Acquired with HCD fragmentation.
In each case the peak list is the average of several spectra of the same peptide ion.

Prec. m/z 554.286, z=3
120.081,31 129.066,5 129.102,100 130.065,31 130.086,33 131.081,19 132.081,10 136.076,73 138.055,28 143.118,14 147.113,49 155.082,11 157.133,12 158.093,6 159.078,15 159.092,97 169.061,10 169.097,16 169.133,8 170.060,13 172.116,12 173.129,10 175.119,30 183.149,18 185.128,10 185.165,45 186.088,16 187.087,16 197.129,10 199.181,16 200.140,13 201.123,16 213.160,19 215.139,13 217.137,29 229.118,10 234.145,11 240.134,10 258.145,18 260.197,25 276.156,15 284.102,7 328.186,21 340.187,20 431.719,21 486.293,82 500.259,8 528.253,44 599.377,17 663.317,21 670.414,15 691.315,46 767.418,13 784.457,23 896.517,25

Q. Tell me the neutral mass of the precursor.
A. 1659.836 Da. Working: subtract the proton mass 1.00728 from the m/z, then multiply by 3.

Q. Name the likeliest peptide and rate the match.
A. DRQQYWNALPLEK, 0.99

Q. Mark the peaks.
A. 129.102 y1-H2O; 130.086 y1-NH3; 136.076 immonium Y; 147.113 y1; 157.133 internal-AL-CO; 158.093 internal-NA-CO; 159.092 immonium W; 185.128 internal-AL; 186.088 internal-NA; 258.145 y2-H2O; 276.156 y2; 340.187 internal-PLE; 486.293 y4; 500.259 a4; 528.253 b4; 599.377 y5; 663.317 a5; 670.414 y6; 691.315 b5; 784.457 y7

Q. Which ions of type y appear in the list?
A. y1, y2, y4, y5, y6 and y7.

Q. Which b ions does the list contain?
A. b4 and b5.